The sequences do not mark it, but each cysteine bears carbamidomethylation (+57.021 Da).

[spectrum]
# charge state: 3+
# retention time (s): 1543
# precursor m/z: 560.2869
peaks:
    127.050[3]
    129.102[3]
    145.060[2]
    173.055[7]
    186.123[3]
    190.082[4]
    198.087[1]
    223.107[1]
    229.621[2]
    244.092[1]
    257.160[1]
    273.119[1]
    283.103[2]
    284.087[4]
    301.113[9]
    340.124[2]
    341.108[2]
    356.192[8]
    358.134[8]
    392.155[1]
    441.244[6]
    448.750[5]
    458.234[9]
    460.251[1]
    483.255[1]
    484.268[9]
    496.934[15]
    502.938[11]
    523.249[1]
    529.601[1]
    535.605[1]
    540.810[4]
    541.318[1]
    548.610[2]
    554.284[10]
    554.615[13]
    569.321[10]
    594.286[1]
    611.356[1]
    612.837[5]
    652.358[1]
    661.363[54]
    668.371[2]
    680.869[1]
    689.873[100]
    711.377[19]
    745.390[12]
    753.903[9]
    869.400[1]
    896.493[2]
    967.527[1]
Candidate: GDQGPSGLAGKPGVPGER
Assignment confidence: 99%
Chemical formula: C70H115N23O25; Mass error: -2.7 ppm; Explained intensity: 87%; Cleavages seen: 10 of 17; Precursor neutral mass: 1677.839 Da
Peaks accounted for:
689.87	y15^2
661.36	y14^2
711.38	y7
554.62	prec-17^3
745.39	y16-17^2
502.94	y16^3
554.28	prec-18^3
569.32	y12^2
484.27	y10^2
301.11	b3
458.23	y4
753.90	y16^2
356.19	y7^2
358.13	b4
173.06	b2
448.75	y9^2
612.84	y13^2
540.81	y11^2
284.09	b3-17
186.12	GK internal
229.62	y4^2
283.10	b3-18
340.12	b4-18
341.11	b4-17
896.49	y9
145.06	a2
244.09	DQ internal
460.25	y15^3
680.87	y15-18^2
483.26	PSGLAG internal
967.53	y10
273.12	a3
652.36	y14-18^2
257.16	AGK internal

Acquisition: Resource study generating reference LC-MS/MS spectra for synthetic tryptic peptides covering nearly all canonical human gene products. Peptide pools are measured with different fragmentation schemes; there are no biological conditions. Recorded for this sample: run type: standard. Fragment ions were generated by HCD. Source: synthetic peptides.